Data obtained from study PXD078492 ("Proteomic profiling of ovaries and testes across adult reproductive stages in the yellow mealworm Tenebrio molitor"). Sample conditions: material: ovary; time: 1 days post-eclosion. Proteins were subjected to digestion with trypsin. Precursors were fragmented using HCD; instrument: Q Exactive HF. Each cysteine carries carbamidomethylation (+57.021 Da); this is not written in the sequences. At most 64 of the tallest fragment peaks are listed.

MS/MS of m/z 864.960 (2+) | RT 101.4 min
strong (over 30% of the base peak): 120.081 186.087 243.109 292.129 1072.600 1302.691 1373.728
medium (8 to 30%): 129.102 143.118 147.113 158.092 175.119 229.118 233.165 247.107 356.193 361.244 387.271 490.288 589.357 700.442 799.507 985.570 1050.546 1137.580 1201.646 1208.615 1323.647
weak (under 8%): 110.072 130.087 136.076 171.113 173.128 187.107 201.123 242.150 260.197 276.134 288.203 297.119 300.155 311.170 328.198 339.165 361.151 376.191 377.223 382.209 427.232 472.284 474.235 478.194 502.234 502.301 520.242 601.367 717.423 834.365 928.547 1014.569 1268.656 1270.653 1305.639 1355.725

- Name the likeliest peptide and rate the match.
  #1 NAGLATESGEVVVDVLR (99%)

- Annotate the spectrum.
  b3 = 243.109; b2 = 186.087; y13 = 1373.728; y10 = 1072.600; y12 = 1302.691; y11 = 1201.646; y9 = 985.570; y3 = 387.271; b4 = 356.193; y6 = 700.442; int. EV = 229.118; y7 = 799.507; y1 = 175.119; a2 = 158.092; int. GL-CO = 143.118; int. EV-CO = 201.123; y5 = 601.367; y4 = 502.301; int. AGL = 242.150; a4 = 328.198; int. GL = 171.113; y8 = 928.547; b5 = 427.232; y13-H2O = 1355.725; y2 = 288.203; b4-NH3 = 339.165
Further peaks fit a co-eluting peptide: SGFIDASGEFQVETIK (2+), giving y1 = 147.113; y2 = 260.197; b3 = 292.129; y3 = 361.244; y4 = 490.288; b5 = 520.242; y5 = 589.357; y9 = 1050.546; y10 = 1137.580; y11 = 1208.615; y12 = 1323.647